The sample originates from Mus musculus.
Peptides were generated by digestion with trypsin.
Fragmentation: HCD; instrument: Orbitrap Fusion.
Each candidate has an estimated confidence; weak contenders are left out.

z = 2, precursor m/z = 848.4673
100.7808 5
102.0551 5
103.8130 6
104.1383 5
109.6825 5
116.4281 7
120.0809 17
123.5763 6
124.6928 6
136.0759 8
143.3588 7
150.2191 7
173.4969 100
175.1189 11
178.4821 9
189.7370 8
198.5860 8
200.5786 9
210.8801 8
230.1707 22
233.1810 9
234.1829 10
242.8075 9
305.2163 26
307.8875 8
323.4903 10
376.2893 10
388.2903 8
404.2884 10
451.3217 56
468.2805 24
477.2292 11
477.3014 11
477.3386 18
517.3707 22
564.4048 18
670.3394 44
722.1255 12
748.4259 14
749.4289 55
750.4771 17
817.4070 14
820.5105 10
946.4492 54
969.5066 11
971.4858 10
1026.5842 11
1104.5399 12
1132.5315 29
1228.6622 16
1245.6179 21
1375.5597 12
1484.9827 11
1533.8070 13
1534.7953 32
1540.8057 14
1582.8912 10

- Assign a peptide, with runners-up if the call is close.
  [TMTpro]-YSDFEWLK[TMTpro]
How sure: almost certain

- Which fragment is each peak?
  y1 +K[TMTpro] = 451.3217; y2 +L = 564.4048; y3 +W = 750.4771; y5 +FE = 1026.5842; y7 +SD = 1228.6622; b1 +[TMTpro]-Y = 468.2805; b3 +SD = 670.3394; b4 +F = 817.4070; b5 +E = 946.4492; b6 +W = 1132.5315; b7 +L = 1245.6179; a6 = 1104.5399; imm(E) = 102.0551; imm(F) = 120.0809; imm(Y) = 136.0759; whole tag = 305.2163

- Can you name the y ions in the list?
  y1, y2, y3, y5 and y7.

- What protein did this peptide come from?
  Sorting nexin-12 (Snx12, O70493), residues 72 to 79.

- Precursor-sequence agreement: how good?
  Since the calculated m/z is 848.4655, the error works out to +2.1 ppm.

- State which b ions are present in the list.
  b1, b3, b4, b5, b6 and b7.